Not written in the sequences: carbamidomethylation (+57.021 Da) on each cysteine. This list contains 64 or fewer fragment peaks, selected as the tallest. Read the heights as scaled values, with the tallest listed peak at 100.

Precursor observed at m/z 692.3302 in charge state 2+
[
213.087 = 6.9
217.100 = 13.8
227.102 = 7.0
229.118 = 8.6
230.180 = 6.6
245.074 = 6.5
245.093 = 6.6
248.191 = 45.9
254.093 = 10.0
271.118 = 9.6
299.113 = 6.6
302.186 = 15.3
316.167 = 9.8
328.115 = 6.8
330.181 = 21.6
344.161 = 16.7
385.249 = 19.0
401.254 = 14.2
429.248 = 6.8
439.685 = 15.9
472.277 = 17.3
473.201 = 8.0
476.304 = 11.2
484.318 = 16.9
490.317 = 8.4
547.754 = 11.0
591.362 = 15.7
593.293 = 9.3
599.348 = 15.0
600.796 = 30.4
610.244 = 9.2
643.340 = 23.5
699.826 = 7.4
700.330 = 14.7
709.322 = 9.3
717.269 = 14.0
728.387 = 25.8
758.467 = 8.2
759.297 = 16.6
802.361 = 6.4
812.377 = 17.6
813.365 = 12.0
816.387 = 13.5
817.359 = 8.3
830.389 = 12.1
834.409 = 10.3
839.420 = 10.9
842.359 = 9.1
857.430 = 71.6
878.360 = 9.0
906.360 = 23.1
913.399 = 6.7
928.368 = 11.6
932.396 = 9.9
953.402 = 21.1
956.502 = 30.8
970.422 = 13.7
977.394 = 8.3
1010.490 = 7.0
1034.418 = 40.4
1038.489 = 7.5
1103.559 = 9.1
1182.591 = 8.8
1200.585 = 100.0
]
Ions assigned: y2 +PK[+4.0251] at 248.19, y3 +H at 385.25, y4 +V at 484.32, y5 +D at 599.35, y6 +E at 728.39, y7 +E at 857.43, y8 +V at 956.50, y9 +F at 1103.56, y2-H2O at 230.18, y7-H2O at 839.42, b3-H3PO4 at 330.18, b4-H3PO4 at 429.25, b7-H3PO4 at 802.36, b9-H3PO4 at 1038.49, precursor-H3PO4^2 at 643.34
Candidates:
1. IS[+79.9663]FVEEDVHPK[+4.0251] (0.99)
Error: +2.7 ppm
Backbone bonds with an ion: 8 of 10
Source protein: Protein ELYS (AHCTF1, Q8WYP5)
Residues: 1231-1241
Stretches of unproven order: I1-S2, P10-K11

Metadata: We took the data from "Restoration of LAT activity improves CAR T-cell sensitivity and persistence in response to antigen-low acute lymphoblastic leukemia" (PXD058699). The sample is from Homo sapiens. Sample conditions: strain: Jurkat (CD22BBz CAR clone) co-incubated with NALM6; material: cells; time: 15 min co-incubation; extract: phosphopeptides (TiO2 and Fe-NTA enrichment); fraction: high pH fraction 5. Enzyme used for proteolysis: trypsin. Instrument: Q Exactive HF-X (fragmentation by HCD).